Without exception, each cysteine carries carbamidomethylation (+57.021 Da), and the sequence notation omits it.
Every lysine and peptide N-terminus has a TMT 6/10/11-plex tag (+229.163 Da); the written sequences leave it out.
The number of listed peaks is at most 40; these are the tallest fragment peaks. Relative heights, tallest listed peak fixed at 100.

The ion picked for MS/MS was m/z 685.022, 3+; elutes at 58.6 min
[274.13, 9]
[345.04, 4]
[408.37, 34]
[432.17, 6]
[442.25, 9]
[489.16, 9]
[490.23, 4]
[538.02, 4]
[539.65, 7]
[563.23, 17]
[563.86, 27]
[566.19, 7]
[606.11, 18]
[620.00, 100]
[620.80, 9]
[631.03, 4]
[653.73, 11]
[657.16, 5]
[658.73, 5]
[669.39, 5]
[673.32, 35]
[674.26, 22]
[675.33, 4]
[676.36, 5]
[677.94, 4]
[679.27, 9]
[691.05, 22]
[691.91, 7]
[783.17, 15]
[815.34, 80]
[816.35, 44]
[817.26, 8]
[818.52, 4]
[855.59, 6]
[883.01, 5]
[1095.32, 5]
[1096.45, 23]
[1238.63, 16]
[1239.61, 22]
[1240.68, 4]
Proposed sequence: GDTGLP[+15.9949]GPQGIP[+15.9949]GGVGSP[+15.9949]GR
Est. probability: 40%
Close rivals: something unlisted (prob. 60%)
Precursor neutral mass: 2052.044 Da
Identified fragments: [(345.04, "y3+"), (408.37, "y9++"), (432.17, "y4+"), (489.16, "y5+"), (563.23, "b10++"), (606.11, "y13++"), (620.00, "b11++"), (673.32, "b5+"), (676.36, "b12++"), (679.27, "precursor-H2O+++"), (691.05, "y15++"), (783.17, "b15++"), (815.34, "y9+"), (816.35, "y9+ isotope"), (1096.45, "y12-NH3+"), (1238.63, "b11+")]

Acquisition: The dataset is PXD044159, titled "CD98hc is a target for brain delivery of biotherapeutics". Derived from Homo sapiens. Enzyme used for proteolysis: trypsin. How were the spectra acquired? On Orbitrap Fusion, using CID. The fragment scans are low resolution (about ±0.5 m/z).